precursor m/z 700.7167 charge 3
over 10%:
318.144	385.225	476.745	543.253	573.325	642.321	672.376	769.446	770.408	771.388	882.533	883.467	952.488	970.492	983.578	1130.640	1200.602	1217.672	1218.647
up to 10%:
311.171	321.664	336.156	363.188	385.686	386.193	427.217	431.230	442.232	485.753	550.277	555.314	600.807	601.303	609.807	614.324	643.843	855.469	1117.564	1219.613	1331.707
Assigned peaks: 769.446 y7; 573.325 y5; 642.321 b6; 543.253 b5; 883.467 b8; 1200.602 b11-H2O; 983.578 y9; 952.488 b9-H2O; 318.144 internal-SFT-H2O; 882.533 y8; 970.492 b9; 476.745 b9-H2O++; 385.225 y7++; 1130.640 y10; 1217.672 y11; 385.686 b7++; 321.664 b6++; 442.232 b8++; 601.303 b11-NH3++; 485.753 b9++; 363.188 y3; 600.807 b11-H2O++; 609.807 b11++; 1117.564 b10; 1331.707 b12; 855.469 a8; 555.314 y5-H2O; 336.156 internal-SFT; 427.217 internal-PLSE; 550.277 b10-H2O++; 614.324 a6
Peptide candidates:
  RDDGVVQLSFTLPVPLSEK - secure, 99%
Modifications: none
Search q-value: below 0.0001
Neutral mass: 2099.128 Da
Stretches of unproven order: R1-V5, P13-V14, P15-L16, S17-K19

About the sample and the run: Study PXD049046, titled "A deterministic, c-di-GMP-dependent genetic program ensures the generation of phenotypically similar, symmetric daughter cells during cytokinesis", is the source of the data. Biological source: Myxococcus xanthus. Recorded for this sample: material: cells; treatment: biotin 100 µM and cephalexin 35 µg/ml; time: 4 h; medium: 1% CTT liquid medium; extract: streptavidin enrichment of biotinylated proteins, on-bead tryptic digest. The sample was digested using trypsin. Acquisition details: instrument Orbitrap Exploris 480, fragmentation HCD.